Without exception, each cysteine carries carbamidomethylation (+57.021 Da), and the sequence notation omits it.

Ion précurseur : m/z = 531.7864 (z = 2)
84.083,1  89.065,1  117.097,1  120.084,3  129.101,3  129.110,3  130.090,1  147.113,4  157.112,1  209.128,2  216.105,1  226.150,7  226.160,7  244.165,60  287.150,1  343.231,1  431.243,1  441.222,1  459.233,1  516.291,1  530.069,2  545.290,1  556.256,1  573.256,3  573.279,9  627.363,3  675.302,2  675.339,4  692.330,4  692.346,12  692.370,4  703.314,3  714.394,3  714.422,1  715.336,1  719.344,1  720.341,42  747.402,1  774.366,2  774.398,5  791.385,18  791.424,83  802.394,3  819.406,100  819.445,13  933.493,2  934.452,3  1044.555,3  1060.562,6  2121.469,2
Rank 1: RTNSGGFVPK
Est. probability: 99%
Could also be: none
PTMs: none
Chemical formula: C46H75N15O14
Monoisotopic mass: 1061.5618 Da
Precursor mass error: -3.3 ppm
Explained intensity: 55%
Cleavages seen: 5 of 9
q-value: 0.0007
Ion assignments:
b8+ 819.406
y2+ 244.165
b7+ 720.341
a7+ 692.346
b6+ 573.279
y1+ 147.113
y1-H2O+ 129.101
b7-NH3+ 703.314
b8-NH3+ 802.394
y3+ 343.231
b4+ 459.233
b4-H2O+ 441.222
b6-NH3+ 556.256

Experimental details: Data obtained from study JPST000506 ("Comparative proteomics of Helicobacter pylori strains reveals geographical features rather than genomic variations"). The sample: organism: Helicobacter pylori. The enzyme used for digestion was trypsin.